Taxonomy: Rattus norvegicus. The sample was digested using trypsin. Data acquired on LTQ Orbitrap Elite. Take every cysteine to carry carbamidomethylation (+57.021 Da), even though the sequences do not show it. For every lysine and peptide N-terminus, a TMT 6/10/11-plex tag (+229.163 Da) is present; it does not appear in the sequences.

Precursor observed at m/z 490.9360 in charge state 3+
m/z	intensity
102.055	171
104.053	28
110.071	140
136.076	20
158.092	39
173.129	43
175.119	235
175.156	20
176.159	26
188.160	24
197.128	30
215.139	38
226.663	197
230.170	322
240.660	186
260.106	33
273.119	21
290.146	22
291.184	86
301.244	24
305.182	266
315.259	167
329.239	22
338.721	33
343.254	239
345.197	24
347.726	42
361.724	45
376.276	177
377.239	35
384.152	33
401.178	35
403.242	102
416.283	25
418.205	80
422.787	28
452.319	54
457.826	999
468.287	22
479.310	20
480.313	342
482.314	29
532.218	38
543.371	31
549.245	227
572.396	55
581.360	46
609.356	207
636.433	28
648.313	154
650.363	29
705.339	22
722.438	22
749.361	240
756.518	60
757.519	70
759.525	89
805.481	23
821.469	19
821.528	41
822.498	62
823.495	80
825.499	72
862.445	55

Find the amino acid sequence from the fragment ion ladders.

The precursor sits at m/z 490.9360 with charge 3+, so the neutral mass is 1469.786 Da.

y-ion ladder, read starting at the C-terminus, from H2O plus a proton (19.018):
y1 175.119: +156.101 = R
y2 290.146: +115.027 = D
y3 418.205: +128.059 = Q
y4 549.245: +131.040 = M
y5 648.313: +99.068 = V
y6 749.361: +101.048 = T
y7 862.445: +113.084 = L/I
What is left from the last y ion to MH+: 608.35 = residues not identified by this step

With a proton (1.007) as the starting point, the b ladder from the N-terminus reads:
b1 343.254: +342.247 = L/I with the terminal +229.16
b2 480.313: +137.059 = H
b3 609.356: +129.043 = E
b4 722.438: +113.082 = L/I
b5 823.495: +101.057 = T

Peptide: LHELTVMQDR | calculated mass: 1469.786 Da. Telling L from I takes more than these masses.

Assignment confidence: near certain
Fragment annotation: 102.055 [Imm-E] | 104.053 [Imm-M] | 110.071 [Imm-H] | 158.092 [y1-17] | 175.119 [y1] | 197.128 [int(LT-18)] | 215.139 [int(LT)] | 230.170 [cleaved tag] | 240.660 [b2^2] | 260.106 [int(MQ)] | 273.119 [y2-17] | 290.146 [y2] | 305.182 [b3^2] | 315.259 [a1] | 343.254 [b1] | 361.724 [b4^2] | 401.178 [y3-17] | 403.242 [b5-18^2] | 418.205 [y3] | 452.319 [a2] | 480.313 [b2] | 532.218 [y4-17] | 549.245 [y4] | 581.360 [a3] | 609.356 [b3] | 648.313 [y5] | 722.438 [b4] | 749.361 [y6] | 805.481 [b5-18] | 823.495 [b5] | 862.445 [y7]